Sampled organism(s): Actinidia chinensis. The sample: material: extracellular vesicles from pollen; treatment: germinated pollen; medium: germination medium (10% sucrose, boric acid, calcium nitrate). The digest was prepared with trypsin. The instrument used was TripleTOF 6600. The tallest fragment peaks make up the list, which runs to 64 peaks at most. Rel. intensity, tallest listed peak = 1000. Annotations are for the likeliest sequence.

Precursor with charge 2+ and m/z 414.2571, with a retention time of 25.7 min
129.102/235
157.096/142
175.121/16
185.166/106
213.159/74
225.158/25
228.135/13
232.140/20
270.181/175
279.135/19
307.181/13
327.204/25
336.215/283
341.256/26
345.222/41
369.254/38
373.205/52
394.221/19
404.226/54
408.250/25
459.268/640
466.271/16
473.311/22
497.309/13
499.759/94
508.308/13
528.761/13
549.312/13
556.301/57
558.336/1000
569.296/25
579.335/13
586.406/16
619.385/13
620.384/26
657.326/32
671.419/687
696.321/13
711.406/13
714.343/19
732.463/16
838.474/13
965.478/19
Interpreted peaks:
  175.12 y1 +R
  232.14 y2 +G
  345.22 y3 +I
  459.27 y4 +N
  558.34 y5 +V
  671.42 y6 +I
  336.22 y6^2+
  157.10 b2 +GV
  270.18 b3 +I
  369.25 b4 +V
  466.27 b5-NH3
  129.10 a2
  341.26 a4
  185.17 VI-CO internal
  213.16 VI internal
  228.14 NI internal
  327.20 IVN internal
Best hit: GVIVNIGR, 0.99
PTMs: none | Error: -3.4 ppm | Bond coverage: 6 of 7 | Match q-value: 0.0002 | Source protein: Hydroxyphenylpyruvate reductase (CEY00_Acc26921, A0A2R6PV11) | Taxon: Actinidia chinensis